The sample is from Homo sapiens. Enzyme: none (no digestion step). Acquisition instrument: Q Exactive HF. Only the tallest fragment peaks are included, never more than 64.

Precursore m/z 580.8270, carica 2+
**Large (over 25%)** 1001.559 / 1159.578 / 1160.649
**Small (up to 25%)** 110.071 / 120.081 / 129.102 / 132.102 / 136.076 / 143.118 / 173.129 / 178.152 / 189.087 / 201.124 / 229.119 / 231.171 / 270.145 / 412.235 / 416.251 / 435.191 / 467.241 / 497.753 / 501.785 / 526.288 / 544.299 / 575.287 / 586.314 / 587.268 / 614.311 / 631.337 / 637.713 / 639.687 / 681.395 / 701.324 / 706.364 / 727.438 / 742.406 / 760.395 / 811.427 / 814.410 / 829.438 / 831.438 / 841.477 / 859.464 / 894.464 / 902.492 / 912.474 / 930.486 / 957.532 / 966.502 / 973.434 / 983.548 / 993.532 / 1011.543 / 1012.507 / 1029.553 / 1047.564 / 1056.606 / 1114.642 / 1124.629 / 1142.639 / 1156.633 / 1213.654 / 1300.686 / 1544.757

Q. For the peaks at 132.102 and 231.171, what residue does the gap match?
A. Peak-to-peak difference 99.069; matches valine (V), residue mass 99.068.

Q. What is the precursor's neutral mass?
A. It is 1159.639 Da, since (m/z − 1.00728) × 2 gives that value.

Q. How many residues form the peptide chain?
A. 9 residues long.

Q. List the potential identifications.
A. RYFFKSTVL (confidence 99%)

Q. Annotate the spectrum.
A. 1160.649: parent, 1001.559: a8, 742.406: b5, 930.486: b7, 614.311: b4, 912.474: b7-H2O, 811.427: b6-H2O, 1029.553: b8, 829.438: b6, 1011.543: b8-H2O, 136.076: imm(Y), 841.477: y7, 586.314: a4, 902.492: a7, 231.171: y2, 120.081: imm(F), 467.241: b3, 132.102: y1, 416.251: int KSTV

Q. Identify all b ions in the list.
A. b3, b4, b5, b6, b7 and b8.

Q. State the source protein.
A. Exportin-6 (XPO6, Q96QU8), residues 951 to 959.